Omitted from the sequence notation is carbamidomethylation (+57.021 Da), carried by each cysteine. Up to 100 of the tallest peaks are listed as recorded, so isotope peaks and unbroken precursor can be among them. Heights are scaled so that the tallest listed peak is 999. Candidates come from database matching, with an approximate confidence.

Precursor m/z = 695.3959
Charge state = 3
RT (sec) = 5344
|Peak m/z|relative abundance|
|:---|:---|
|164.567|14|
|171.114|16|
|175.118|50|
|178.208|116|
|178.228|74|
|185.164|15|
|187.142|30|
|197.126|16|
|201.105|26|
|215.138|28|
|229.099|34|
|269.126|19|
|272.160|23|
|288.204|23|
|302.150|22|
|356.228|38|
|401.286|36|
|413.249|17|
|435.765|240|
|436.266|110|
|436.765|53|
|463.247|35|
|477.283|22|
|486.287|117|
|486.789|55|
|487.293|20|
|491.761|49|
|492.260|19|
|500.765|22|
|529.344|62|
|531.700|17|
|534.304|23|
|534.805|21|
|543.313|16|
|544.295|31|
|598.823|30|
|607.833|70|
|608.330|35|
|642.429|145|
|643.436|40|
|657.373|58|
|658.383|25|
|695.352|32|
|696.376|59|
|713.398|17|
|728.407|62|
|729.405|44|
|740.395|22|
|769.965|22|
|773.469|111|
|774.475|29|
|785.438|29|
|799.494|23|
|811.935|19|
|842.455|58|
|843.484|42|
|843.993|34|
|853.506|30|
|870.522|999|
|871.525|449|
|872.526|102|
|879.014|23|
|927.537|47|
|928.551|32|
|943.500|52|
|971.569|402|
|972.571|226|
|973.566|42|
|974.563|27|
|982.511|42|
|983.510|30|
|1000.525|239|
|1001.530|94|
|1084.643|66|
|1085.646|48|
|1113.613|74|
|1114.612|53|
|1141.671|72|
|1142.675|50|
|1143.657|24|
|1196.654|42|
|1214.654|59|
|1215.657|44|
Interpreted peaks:
y1	175.12
y2	288.20
y3	401.29
y4	529.34
y5	642.43
y6	773.47
y7	870.52
y7²⁺	435.77
y8	971.57
y8²⁺	486.29
y9	1084.64
y10	1141.67
b2	356.23
b3	413.25
b4	544.30
b5	657.37
b6	728.41
b7	785.44
b8	842.46
b9	943.50
b10	1000.53
b10²⁺	500.77
b11	1113.61
b12	1214.65
b12²⁺	607.83
y8-H2O²⁺	477.28
b9-H2O²⁺	463.25
b10-H2O	982.51
b10-H2O²⁺	491.76
b12-H2O	1196.65
b12-H2O²⁺	598.82
int LG	171.11
int IT-CO	187.14
int IT-H2O	197.13
int PM-CO	201.11
int IT	215.14
int PM	229.10
int TGI	272.16
int LGM	302.15
y7²⁺ isotope	436.27
y7²⁺ 2nd isotope	436.77
y8²⁺ isotope	486.79
y8²⁺ 2nd isotope	487.29
b10-H2O²⁺ isotope	492.26
b12²⁺ isotope	608.33
y5 isotope	643.44
b6 isotope	729.41
y6 isotope	774.48
y7 isotope	871.53
y7 2nd isotope	872.53
y8 isotope	972.57
y8 2nd isotope	973.57
y8 3rd isotope	974.56
b10-H2O isotope	983.51
b10 isotope	1001.53
y9 isotope	1085.65
b11 isotope	1114.61
y10 isotope	1142.68
b12 isotope	1215.66
Leading candidate: K[+114.0429]LGMIAGGTGITPMLQLIR
Posterior probability: 0.99
Mods: a diglycine remnant of ubiquitin on K1 | Elemental formula: C91H162N26O25S2 | Monoisotopic mass: 2083.1646 Da | Explained intensity: 87% | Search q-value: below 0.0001 | From protein: NADH-cytochrome b5 reductase 1 (CYB5R1, Q9UHQ9) | Position in protein: 178-196 | Organism: Homo sapiens | Precursor neutral mass: 2083.166 Da

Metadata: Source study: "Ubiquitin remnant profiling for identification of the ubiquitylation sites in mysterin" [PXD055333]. organism=Homo sapiens. Sample details: strain: HEK293T; material: cells; genotype: mysterin RING finger mutant (H4014N) overexpression; extract: K-ε-GG ubiquitin remnant peptide enrichment. The digesting enzyme was trypsin. The spectra come from Orbitrap Fusion Lumos, and fragmentation was by HCD.